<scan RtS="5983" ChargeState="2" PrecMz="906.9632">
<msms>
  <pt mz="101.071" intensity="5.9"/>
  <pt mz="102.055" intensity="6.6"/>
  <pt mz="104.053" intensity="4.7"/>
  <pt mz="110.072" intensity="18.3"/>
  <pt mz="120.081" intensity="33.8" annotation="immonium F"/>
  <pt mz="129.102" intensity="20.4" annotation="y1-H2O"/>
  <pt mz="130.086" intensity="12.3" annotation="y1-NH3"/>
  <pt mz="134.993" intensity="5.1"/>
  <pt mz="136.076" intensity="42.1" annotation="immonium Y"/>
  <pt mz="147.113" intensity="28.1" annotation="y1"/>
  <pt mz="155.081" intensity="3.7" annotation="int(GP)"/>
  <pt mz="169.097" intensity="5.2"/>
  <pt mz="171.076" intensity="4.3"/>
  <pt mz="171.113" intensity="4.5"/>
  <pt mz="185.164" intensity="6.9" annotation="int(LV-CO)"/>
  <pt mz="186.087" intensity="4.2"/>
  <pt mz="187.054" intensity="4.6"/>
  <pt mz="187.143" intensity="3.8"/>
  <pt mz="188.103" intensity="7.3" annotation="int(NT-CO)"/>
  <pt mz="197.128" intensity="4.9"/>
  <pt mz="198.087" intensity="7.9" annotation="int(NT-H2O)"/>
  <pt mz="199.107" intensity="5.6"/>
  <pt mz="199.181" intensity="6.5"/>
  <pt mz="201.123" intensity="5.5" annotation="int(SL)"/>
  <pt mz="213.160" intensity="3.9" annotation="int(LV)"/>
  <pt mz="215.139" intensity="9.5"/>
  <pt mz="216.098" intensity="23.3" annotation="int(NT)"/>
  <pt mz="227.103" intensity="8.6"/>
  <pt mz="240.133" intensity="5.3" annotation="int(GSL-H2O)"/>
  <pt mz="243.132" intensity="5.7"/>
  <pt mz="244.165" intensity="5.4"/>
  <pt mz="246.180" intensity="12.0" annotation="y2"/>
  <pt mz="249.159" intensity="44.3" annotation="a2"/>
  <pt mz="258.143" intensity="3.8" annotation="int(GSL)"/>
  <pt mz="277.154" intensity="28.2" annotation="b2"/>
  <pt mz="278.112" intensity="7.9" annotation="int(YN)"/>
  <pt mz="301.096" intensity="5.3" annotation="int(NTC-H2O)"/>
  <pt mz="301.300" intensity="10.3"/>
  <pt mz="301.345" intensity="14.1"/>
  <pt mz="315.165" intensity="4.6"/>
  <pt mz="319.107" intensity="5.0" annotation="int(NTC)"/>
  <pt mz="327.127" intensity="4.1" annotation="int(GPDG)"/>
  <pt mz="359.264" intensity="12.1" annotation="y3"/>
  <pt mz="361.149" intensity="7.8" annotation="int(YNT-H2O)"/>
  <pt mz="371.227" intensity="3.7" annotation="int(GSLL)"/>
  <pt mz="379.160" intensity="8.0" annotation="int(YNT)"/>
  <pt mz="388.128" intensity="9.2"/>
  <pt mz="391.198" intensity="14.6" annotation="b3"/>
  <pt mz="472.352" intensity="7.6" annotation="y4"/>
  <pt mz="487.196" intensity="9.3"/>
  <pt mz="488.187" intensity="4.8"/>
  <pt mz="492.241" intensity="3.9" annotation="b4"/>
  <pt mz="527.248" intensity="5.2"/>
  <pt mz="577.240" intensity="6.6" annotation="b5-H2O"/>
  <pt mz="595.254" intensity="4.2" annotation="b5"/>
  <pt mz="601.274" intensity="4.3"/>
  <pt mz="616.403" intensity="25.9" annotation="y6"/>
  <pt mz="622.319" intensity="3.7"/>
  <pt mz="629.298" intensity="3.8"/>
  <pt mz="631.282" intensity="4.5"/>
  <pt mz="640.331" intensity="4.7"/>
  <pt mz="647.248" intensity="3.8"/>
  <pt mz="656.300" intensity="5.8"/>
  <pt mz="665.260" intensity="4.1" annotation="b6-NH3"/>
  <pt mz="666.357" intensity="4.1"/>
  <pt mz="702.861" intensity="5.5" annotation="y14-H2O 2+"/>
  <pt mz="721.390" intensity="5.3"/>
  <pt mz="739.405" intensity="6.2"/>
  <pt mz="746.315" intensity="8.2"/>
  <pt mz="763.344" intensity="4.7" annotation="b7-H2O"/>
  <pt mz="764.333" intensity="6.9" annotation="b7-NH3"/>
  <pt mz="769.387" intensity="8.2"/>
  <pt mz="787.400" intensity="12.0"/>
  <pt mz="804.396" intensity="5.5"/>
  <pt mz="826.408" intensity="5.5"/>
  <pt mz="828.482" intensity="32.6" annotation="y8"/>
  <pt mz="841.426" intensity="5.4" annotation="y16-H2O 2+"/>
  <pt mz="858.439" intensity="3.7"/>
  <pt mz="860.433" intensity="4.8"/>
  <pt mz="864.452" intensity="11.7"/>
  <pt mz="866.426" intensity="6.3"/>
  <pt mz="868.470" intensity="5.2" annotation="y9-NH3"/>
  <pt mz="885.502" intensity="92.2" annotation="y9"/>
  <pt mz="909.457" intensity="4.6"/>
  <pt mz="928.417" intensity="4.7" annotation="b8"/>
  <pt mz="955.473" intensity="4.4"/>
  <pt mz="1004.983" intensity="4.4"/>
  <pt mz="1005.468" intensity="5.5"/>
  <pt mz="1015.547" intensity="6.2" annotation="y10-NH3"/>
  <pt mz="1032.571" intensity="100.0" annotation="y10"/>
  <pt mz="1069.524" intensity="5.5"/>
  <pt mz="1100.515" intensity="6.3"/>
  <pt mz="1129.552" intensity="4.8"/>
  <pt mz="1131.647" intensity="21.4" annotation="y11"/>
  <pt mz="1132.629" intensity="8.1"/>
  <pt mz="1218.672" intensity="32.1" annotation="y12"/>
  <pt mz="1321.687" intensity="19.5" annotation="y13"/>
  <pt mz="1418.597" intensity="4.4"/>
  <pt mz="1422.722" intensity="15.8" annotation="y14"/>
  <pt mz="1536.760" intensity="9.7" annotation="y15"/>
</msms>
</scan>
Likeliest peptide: LYNTCSVFGPDGSLLVK (near certain, 99%)
Formula: C82H129N19O25S; Mass error: -0.5 ppm; Explained intensity: 70%; Backbone bonds with an ion: 13 of 16; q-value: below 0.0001; Neutral mass: 1811.912 Da; Stretches of unproven order: L1-Y2, P10-D11, G12-S13

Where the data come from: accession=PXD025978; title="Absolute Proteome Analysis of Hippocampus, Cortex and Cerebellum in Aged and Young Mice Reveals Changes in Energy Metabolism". Biological source: Mus musculus. Conditions of this sample: strain: C57BL/10J; extract: SDS lysate, MED FASP LysC and trypsin digest. Proteolytic enzyme: trypsin. The measurements used Q Exactive HF as the mass spectrometer and HCD for fragmentation.